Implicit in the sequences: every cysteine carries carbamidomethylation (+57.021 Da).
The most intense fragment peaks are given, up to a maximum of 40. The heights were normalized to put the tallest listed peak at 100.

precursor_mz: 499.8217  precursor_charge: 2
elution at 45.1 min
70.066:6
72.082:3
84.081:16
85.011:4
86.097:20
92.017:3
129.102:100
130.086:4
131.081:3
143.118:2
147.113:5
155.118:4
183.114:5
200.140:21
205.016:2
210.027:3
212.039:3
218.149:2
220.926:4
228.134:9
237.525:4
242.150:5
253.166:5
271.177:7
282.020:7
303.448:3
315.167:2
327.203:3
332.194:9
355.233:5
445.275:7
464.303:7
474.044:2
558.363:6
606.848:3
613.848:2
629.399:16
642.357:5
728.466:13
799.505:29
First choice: AKAVALLNAK 0.99
Modified residues: none | Calculated mass: 997.6284 Da | Cleavages seen: 9 of 9 | From protein: Large ribosomal subunit protein uL23 N-terminal domain-containing protein (Dvir\GJ12535, B4LBU6) | Residues: 133-142 | Taxon: Drosophila virilis
What each peak is:
* 129.102 = y1-H2O
* 799.505 = y8
* 200.140 = b2
* 86.097 = immonium L/I
* 84.081 = immonium K-NH3
* 629.399 = y6
* 728.466 = y7
* 332.194 = y3
* 228.134 = LN internal
* 445.275 = y4
* 271.177 = b3
* 464.303 = y9++
* 558.363 = y5
* 147.113 = y1
* 183.114 = b2-NH3
* 242.150 = AVA internal
* 253.166 = b3-H2O
* 355.233 = AVAL internal
* 130.086 = y1-NH3
* 72.082 = immonium V
* 218.149 = y2
* 315.167 = y3-NH3

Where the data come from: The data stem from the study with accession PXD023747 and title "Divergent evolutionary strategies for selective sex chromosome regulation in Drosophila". The sample is from Drosophila virilis. Conditions of this sample: treatment: FLAG pull-down of MSL2vir-FLAG; extract: anti-FLAG affinity purification, on-bead tryptic digest. The enzyme used for digestion was trypsin. Run on Q Exactive HF, fragmented with HCD.